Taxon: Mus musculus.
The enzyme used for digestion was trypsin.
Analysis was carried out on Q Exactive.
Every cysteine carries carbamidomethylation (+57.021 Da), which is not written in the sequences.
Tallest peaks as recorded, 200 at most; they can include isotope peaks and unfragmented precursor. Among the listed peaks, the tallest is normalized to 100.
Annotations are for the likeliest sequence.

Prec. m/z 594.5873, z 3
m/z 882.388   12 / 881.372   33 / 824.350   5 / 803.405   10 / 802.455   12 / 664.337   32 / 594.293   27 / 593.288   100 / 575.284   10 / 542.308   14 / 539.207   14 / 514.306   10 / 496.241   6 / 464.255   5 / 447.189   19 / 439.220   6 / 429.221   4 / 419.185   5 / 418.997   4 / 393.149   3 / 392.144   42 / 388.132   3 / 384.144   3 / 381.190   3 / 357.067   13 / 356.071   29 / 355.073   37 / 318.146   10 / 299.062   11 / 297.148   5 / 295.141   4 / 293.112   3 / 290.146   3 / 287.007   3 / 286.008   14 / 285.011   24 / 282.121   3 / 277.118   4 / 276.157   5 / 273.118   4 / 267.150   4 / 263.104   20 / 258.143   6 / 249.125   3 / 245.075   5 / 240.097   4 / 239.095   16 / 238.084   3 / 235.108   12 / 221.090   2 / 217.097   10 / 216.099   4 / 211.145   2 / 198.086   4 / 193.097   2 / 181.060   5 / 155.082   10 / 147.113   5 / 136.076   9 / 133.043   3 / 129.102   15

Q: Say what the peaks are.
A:
y1-H2O	129.102
imm(C(cam))	133.043
imm(Y)	136.076
y1	147.113
a2	235.108
y2-H2O	258.143
b2	263.104
int SQG	273.118
y2	276.157
y5^2+	297.148
int PGY	318.146
b3	392.144
b3 isotope	393.149
y3	439.220
int PGYE	447.189
y4	496.241
b4	539.207
y5-H2O	575.284
y6	664.337
y7	824.350
y8	881.372

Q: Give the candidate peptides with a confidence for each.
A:
1) FDEFFSQGCAPGYEK (99%)

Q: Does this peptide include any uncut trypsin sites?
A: The peptide contains none.

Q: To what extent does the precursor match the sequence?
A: By calculation the m/z is 594.5874, which means an error of -0.1 ppm.

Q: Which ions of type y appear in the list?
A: y1, y2, y3, y4, y5, y6, y7 and y8.

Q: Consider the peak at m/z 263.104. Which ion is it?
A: The ion at m/z 263.104 is b2, corresponding to the first 2 residues (FD), charge 1+.